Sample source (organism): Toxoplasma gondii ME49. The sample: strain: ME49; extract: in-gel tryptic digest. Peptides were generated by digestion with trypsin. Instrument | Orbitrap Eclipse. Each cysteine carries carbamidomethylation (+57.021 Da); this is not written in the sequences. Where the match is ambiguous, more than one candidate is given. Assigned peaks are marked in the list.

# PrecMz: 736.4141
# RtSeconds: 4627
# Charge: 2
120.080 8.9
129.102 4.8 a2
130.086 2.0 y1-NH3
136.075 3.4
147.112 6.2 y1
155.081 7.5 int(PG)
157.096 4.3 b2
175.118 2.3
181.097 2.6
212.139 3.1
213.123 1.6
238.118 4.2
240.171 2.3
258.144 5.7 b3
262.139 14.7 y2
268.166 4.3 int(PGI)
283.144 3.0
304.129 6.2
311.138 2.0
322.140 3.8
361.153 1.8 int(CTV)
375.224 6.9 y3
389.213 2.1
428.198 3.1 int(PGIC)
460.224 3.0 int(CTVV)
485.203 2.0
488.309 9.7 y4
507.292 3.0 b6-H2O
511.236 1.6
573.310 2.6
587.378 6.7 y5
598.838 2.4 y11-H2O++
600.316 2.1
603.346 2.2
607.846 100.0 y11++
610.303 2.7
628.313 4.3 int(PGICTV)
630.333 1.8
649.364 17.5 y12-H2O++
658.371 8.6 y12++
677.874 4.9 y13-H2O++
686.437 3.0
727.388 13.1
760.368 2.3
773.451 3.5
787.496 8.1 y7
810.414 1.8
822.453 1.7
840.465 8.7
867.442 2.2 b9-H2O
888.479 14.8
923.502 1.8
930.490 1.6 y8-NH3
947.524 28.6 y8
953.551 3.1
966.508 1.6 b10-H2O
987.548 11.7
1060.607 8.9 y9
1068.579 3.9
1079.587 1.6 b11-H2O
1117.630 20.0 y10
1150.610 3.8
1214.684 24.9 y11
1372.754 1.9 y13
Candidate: VGTPGICTVVLIDK
Estimated confidence: firm
Modified residues: only the fixed ones
Explained intensity: 71%
Backbone bonds with an ion: 12 of 13
Organism: Toxoplasma gondii
Residues whose order the peaks leave open: T8-V9